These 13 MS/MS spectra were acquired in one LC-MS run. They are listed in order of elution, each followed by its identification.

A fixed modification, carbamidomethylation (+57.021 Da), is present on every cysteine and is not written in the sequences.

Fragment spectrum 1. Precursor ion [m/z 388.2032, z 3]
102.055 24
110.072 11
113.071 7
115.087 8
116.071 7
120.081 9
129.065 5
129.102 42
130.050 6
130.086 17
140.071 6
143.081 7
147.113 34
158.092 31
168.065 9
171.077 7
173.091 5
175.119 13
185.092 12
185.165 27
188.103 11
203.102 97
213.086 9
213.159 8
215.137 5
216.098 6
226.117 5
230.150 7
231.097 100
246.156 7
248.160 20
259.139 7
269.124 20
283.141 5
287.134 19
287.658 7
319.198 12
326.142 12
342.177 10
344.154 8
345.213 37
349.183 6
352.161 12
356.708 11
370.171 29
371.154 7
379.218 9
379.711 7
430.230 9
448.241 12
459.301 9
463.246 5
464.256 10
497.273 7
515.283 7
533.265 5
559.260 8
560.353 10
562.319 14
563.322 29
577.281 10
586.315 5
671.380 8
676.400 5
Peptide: DGKITAEEATK (confidence 99%)
Peak labels: {"y1": 147.113, "y2": 248.160, "y3": 319.198, "y4": 448.241, "y5": 577.281, "b5": 515.283, "b6": 586.315, "y1-H2O": 129.102, "y1-NH3": 130.086, "y2-H2O": 230.150, "y2-NH3++": 116.071, "y4-H2O": 430.230, "b3-H2O": 283.141, "b5-H2O": 497.273, "b7-H2O++": 349.183, "imm E": 102.055}

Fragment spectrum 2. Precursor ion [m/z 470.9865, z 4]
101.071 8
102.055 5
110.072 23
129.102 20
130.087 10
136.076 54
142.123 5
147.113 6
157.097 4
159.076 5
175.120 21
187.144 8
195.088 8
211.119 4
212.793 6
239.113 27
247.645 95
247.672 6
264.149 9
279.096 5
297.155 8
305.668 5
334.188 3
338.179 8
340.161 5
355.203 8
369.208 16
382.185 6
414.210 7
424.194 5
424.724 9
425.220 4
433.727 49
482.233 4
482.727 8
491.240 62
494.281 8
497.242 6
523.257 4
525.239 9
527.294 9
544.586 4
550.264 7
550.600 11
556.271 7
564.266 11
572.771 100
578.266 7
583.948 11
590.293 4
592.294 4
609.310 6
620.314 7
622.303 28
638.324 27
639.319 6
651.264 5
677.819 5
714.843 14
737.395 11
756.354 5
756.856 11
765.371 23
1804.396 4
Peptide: ITHTGQVYDEKDYRR (confidence 99%)
Peak labels: {"y1": 175.120, "y3": 494.281, "y3++": 247.645, "y4": 609.310, "y6++": 433.727, "y7++": 491.240, "y8+++": 382.185, "y9++": 622.303, "y11++": 714.843, "y12++": 765.371, "y13+++": 556.271, "b6": 638.324, "b7": 737.395, "b10++": 572.771, "y6-H2O++": 424.724, "y6-NH3++": 425.220, "y7-H2O++": 482.233, "y7-NH3++": 482.727, "y8-NH3++": 564.266, "y10-NH3++": 677.819, "y12-H2O++": 756.354, "y12-NH3++": 756.856, "b3-H2O": 334.188, "b6-H2O": 620.314, "a2": 187.144, "int TG": 159.076, "int TH-CO": 211.119, "int TH": 239.113, "int YD": 279.096, "int THT": 340.161, "int HTGQ": 424.194, "imm Q": 101.071, "imm E": 102.055, "imm H": 110.072, "imm Y": 136.076}

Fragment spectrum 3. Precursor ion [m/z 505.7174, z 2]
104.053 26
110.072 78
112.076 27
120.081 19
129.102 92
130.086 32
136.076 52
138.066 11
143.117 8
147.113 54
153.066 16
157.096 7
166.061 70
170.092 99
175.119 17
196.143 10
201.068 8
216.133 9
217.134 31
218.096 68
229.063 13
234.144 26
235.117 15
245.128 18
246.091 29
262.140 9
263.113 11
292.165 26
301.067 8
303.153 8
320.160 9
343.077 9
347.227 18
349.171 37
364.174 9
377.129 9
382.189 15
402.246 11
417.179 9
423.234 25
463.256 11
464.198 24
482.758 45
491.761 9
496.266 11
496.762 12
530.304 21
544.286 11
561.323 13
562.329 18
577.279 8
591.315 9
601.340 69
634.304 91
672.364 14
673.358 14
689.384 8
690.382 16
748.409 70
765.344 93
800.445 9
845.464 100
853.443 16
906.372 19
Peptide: NMMGLDSDK (confidence 99%)
Peak labels: {"y1": 147.113, "y2": 262.140, "y3": 349.171, "y4": 464.198, "y5": 577.279, "y6": 634.304, "y7": 765.344, "b2": 246.091, "b3": 377.129, "y1-H2O": 129.102, "y1-NH3": 130.086, "b2-NH3": 229.063, "a2": 218.096, "int MGLD": 417.179, "imm M": 104.053}

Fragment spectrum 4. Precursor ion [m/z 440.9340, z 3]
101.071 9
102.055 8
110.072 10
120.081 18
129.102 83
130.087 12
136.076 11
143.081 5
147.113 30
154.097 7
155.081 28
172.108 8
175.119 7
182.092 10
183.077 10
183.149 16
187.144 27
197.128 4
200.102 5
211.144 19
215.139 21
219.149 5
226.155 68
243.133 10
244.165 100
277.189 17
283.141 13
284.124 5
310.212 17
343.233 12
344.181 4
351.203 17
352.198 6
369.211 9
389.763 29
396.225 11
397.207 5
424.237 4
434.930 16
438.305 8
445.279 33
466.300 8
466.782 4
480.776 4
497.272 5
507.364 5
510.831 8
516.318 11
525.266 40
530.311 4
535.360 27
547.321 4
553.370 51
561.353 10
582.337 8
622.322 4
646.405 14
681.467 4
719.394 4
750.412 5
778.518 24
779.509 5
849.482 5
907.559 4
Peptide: QATLEPKPIVPK (confidence 99%)
Peak labels: {"y1": 147.113, "y2": 244.165, "y3": 343.233, "y5": 553.370, "y5++": 277.189, "y6": 681.467, "y7": 778.518, "y7++": 389.763, "y8": 907.559, "y9++": 510.831, "y10++": 561.353, "b2": 200.102, "y1-H2O": 129.102, "y1-NH3": 130.087, "y2-H2O": 226.155, "y4-H2O": 438.305, "y8-H2O++": 445.279, "b2-H2O": 182.092, "b2-NH3": 183.077, "b3-H2O": 283.141, "b3-NH3": 284.124, "b4-H2O": 396.225, "b4-NH3": 397.207, "b5-H2O": 525.266, "b6-H2O": 622.322, "b7-H2O": 750.412, "b8-H2O++": 424.237, "b9-H2O++": 480.776, "b10-H2O++": 530.311, "a1": 101.071, "a2": 172.108, "parent-H2O+++": 434.930, "int PI-CO": 183.149, "int TL-CO": 187.144, "int VP": 197.128, "int PI": 211.144, "int TL": 215.139, "int LE": 243.133, "int PIV": 310.212, "int TLE": 344.181, "int PKPIV": 535.360, "imm E": 102.055}

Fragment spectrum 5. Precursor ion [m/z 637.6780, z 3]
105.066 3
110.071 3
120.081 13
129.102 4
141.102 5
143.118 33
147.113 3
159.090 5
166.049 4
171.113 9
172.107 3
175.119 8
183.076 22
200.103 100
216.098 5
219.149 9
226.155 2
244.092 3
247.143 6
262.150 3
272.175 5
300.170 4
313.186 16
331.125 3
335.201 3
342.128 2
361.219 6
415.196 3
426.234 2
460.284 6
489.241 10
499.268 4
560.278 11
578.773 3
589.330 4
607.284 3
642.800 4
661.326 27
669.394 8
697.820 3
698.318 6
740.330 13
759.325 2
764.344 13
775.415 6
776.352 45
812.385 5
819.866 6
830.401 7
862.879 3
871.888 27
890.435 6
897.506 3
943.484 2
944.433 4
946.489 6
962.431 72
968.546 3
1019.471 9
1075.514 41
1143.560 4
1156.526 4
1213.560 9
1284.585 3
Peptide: RLVDSDGSLAEVPKEAPK (confidence 90%)
Peak labels: {"y1": 147.113, "y6": 669.394, "y6++": 335.201, "y8": 897.506, "y9": 968.546, "b8": 830.401, "b9": 943.484, "b11": 1143.560, "y1-H2O": 129.102, "y2-H2O": 226.155, "y4-H2O": 426.234, "b8-H2O": 812.385}

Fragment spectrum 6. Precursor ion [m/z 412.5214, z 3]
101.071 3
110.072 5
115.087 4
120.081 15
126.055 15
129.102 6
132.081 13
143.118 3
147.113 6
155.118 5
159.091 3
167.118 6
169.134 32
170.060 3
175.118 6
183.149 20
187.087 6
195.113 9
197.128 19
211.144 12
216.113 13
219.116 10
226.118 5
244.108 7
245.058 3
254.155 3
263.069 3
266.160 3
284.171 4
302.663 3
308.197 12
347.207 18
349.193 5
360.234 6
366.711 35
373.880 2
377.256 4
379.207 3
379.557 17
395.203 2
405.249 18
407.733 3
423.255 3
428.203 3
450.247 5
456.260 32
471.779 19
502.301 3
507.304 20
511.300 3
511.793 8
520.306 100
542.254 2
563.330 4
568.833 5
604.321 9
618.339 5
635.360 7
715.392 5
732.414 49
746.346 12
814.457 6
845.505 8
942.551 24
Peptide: GWM(ox)VGFEEHK (confidence 90%)
Peak labels: {"y1": 147.113, "y2": 284.171, "y4": 542.254, "y6": 746.346, "b2": 244.108, "y1-H2O": 129.102, "y2-H2O": 266.160, "y3-H2O": 395.203, "a2": 216.113, "imm H": 110.072, "imm F": 120.081, "imm W": 159.091}
Probable co-eluting peptide: VPPPLPQFGRK (3+), giving b2 197.128, y3 360.234, y4 507.304, y5 635.360, y6 732.414, y8 942.551

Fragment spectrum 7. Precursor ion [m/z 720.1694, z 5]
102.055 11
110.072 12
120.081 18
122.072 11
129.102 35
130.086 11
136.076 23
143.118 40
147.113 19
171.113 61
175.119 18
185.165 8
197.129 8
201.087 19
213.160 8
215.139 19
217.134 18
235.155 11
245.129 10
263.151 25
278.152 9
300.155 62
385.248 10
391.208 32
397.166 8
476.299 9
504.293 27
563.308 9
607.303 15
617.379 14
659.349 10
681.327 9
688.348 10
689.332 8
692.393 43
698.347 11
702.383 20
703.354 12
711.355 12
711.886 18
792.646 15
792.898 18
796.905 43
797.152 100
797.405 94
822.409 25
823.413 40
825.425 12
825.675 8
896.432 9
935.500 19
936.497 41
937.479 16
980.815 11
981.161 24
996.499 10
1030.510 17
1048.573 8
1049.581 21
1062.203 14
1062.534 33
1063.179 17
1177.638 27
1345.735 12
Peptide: VAEIPFNSTNKYQLSIHEREDSPQSHVLVMK (confidence 90%)
Peak labels: {"y1": 147.113, "y2": 278.152, "y10++": 563.308, "y15++": 896.432, "y17++": 996.499, "y25+++": 980.815, "y27+++": 1062.203, "b2": 171.113, "b3": 300.155, "y1-H2O": 129.102, "y1-NH3": 130.086, "a2": 143.118, "imm E": 102.055, "imm H": 110.072, "imm F": 120.081, "imm Y": 136.076, "y27+++ iso1": 1062.534}

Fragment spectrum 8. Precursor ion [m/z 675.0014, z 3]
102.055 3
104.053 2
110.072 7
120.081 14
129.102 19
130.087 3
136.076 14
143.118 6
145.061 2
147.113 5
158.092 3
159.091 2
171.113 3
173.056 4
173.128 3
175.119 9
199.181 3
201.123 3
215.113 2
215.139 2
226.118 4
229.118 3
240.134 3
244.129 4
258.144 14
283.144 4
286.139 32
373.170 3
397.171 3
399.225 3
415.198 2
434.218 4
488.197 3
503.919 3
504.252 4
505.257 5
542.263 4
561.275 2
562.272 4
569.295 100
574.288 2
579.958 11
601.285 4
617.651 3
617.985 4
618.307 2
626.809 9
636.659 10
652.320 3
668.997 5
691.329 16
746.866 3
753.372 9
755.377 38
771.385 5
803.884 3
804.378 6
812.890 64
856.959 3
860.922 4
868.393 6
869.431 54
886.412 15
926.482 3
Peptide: DGIIDKEDLRDTFAAMGR (confidence 99%)
Peak labels: {"y1": 175.119, "y4": 434.218, "y5": 505.257, "y6": 652.320, "y7": 753.372, "y8": 868.393, "y10++": 569.295, "y11++": 626.809, "y12++": 691.329, "y13++": 755.377, "y14++": 812.890, "y15++": 869.431, "y15+++": 579.958, "y16+++": 617.651, "y17+++": 636.659, "b2": 173.056, "b3": 286.139, "b4": 399.225, "b7": 771.385, "b8": 886.412, "y1-NH3": 158.092, "y2-NH3": 215.113, "y13-NH3++": 746.866, "y14-H2O++": 803.884, "y14-NH3++": 804.378, "y15-NH3++": 860.922, "a2": 145.061, "a3": 258.144, "parent-H2O+++": 668.997, "int GI-CO": 143.118, "int GI": 171.113, "int ID-CO": 201.123, "int ID": 229.118, "int DK": 244.129, "int DKE": 373.170, "int DKED": 488.197, "imm E": 102.055, "imm M": 104.053, "imm F": 120.081, "y16+++ iso1": 617.985}

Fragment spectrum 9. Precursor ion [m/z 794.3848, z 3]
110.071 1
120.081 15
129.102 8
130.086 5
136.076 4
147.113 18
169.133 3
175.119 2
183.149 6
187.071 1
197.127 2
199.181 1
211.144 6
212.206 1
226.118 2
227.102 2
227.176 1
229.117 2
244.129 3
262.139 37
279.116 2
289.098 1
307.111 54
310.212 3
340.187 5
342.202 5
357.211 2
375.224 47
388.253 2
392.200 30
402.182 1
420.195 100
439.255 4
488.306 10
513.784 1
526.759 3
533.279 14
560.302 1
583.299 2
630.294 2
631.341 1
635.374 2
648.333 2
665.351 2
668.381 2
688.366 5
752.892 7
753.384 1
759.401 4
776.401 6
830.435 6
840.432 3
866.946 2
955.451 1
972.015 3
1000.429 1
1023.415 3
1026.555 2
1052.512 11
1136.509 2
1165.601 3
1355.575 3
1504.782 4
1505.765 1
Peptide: ADSSDWTHVLQDPVAAGAGDAGLK (confidence 90%)
Peak labels: {"y1": 147.113, "y4": 388.253, "y6": 560.302, "y7": 631.341, "y8": 688.366, "y9": 759.401, "y10": 830.435, "y12": 1026.555, "y12++": 513.784, "b2": 187.071, "b12": 1355.575, "y1-H2O": 129.102, "y1-NH3": 130.086, "imm H": 110.071}
Probable co-eluting peptide: YASICQQNGIVPIVEPEILPDGDHDLKR (4+), giving y1 175.119, y5 668.381, y7 840.432, y8 955.451, y9 1052.512, y10 1165.601, y13 1504.782

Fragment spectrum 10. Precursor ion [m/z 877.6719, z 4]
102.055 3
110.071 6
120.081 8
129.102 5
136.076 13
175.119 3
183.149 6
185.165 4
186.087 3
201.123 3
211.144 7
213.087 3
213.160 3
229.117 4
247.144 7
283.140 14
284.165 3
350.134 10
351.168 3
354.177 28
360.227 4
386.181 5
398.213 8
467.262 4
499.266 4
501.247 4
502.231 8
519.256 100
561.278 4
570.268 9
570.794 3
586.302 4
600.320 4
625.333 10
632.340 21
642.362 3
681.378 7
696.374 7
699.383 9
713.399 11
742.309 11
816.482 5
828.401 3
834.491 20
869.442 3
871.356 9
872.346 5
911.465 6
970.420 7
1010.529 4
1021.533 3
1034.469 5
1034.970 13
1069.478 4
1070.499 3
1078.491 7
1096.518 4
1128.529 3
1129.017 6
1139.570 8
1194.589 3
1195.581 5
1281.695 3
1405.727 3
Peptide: TFHLSLPDVELTSPVSSHAEYQVVEGDGDGGHK (confidence 90%)
Peak labels: {"y4": 398.213, "y6": 570.268, "y8": 742.309, "y9": 871.356, "y10": 970.420, "y11": 1069.478, "y20++": 1034.469, "b3": 386.181, "b4": 499.266, "b5": 586.302, "b6": 699.383, "b8": 911.465, "b9": 1010.529, "b10": 1139.570, "y1-H2O": 129.102, "b6-H2O": 681.378, "b10-H2O++": 561.278, "imm E": 102.055, "imm H": 110.071, "imm F": 120.081, "imm Y": 136.076, "y20++ iso1": 1034.970}

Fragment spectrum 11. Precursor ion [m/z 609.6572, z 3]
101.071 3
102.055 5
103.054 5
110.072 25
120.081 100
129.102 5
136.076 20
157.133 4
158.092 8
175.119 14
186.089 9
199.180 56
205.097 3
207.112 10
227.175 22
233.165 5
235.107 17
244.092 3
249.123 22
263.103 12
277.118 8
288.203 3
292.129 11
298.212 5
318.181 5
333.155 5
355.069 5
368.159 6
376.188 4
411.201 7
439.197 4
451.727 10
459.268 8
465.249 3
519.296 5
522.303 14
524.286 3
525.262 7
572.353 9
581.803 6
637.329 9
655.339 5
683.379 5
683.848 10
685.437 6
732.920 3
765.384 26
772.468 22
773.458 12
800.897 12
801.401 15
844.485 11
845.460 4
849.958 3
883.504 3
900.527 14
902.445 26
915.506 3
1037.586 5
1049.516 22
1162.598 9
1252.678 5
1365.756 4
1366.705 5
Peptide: IIAYGFLFHQDAYLR (confidence 99%)
Peak labels: {"y1": 175.119, "y2": 288.203, "y4": 522.303, "y5": 637.329, "y6": 765.384, "y7": 902.445, "y7++": 451.727, "y8": 1049.516, "y8++": 525.262, "y9": 1162.598, "y9++": 581.803, "y10++": 655.339, "y11++": 683.848, "y13++": 800.897, "b2": 227.175, "b3": 298.212, "y1-NH3": 158.092, "a2": 199.180, "int GF": 205.097, "int AY-CO": 207.112, "int AY": 235.107, "int QD": 244.092, "int AYG": 292.129, "int GFL": 318.181, "int YGF": 368.159, "int AYGF": 439.197, "int GFLF": 465.249, "imm Q": 101.071, "imm H": 110.072, "imm F": 120.081, "imm Y": 136.076, "y13++ iso1": 801.401}

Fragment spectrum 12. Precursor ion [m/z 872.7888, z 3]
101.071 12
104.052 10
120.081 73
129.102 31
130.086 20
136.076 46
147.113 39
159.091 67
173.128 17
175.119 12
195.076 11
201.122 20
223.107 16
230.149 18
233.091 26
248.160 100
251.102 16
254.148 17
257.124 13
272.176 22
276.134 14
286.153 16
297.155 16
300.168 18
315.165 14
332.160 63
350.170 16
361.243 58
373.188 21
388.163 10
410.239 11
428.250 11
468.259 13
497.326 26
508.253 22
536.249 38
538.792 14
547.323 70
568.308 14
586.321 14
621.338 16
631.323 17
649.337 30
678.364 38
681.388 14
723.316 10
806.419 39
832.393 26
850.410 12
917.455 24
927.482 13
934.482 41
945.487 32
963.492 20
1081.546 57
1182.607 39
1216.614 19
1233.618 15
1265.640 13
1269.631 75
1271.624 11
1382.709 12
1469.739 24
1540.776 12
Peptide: YSVWIGGSILASLSTFQQMWITK (confidence 99%)
Peak labels: {"y1": 147.113, "y2": 248.160, "y3": 361.243, "y4": 547.323, "y5": 678.364, "y6": 806.419, "y7": 934.482, "y8": 1081.546, "y9": 1182.607, "y10": 1269.631, "y11": 1382.709, "y12": 1469.739, "y13": 1540.776, "y16++": 927.482, "b2": 251.102, "b3": 350.170, "b4": 536.249, "b5": 649.337, "b8": 850.410, "b9": 963.492, "y1-H2O": 129.102, "y1-NH3": 130.086, "y2-H2O": 230.149, "y7-NH3": 917.455, "b2-H2O": 233.091, "b3-H2O": 332.160, "b5-H2O": 631.323, "b8-H2O": 832.393, "b9-H2O": 945.487, "a2": 223.107, "a4": 508.253, "a5": 621.338, "int SI-CO": 173.128, "int SI": 201.122, "int QQ": 257.124, "int WI-CO": 272.176, "int FQ": 276.134, "int VW": 286.153, "int WI": 300.168, "int IGGS": 315.165, "int SVW": 373.188, "int QQM": 388.163, "imm Q": 101.071, "imm M": 104.052, "imm F": 120.081, "imm Y": 136.076, "imm W": 159.091}

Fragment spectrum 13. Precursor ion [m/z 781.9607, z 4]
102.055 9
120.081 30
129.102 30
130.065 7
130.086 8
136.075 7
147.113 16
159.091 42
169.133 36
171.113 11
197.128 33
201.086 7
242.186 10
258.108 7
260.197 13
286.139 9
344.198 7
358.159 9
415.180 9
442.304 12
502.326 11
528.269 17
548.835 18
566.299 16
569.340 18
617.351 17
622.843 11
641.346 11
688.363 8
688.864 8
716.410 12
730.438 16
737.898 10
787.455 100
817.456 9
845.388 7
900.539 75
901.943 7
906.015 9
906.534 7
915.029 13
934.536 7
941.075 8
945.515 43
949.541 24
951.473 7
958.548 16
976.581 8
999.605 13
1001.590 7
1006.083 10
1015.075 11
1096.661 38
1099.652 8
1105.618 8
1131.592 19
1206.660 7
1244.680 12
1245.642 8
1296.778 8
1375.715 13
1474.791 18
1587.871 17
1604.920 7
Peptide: LRALDFTQWLMVLKISLPVIGLDELLK (confidence 99%)
Peak labels: {"y1": 147.113, "y2": 260.197, "y4": 502.326, "y5": 617.351, "y6": 730.438, "y7": 787.455, "y8": 900.539, "y9": 999.605, "y10": 1096.661, "y10++": 548.835, "y12": 1296.778, "y17++": 941.075, "b5": 569.340, "b6": 716.410, "b7": 817.456, "b8": 945.515, "b9": 1131.592, "b9++": 566.299, "b10": 1244.680, "b10++": 622.843, "b11": 1375.715, "b11++": 688.363, "b12": 1474.791, "b12++": 737.898, "b13": 1587.871, "b15++": 915.029, "b16++": 958.548, "y1-H2O": 129.102, "y1-NH3": 130.086, "y2-H2O": 242.186, "b15-H2O++": 906.015, "b16-H2O++": 949.541, "b17-H2O++": 1006.083, "int PV-CO": 169.133, "int IG": 171.113, "int PV": 197.128, "int GLD": 286.139, "int LMV": 344.198, "int LDE": 358.159, "int GLDE": 415.180, "int LKIS": 442.304, "imm E": 102.055, "imm F": 120.081, "imm W": 159.091, "b11++ iso1": 688.864}

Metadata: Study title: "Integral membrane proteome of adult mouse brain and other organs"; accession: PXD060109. The biological source of the sample is Mus musculus. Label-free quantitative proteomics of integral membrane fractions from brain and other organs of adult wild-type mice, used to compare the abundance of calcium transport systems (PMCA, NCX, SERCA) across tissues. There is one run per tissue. Conditions of this sample: genotype: wild type; material: skeletal muscle; extract: integral membrane fraction (carbonate-extracted); time: adult. Digest: trypsin.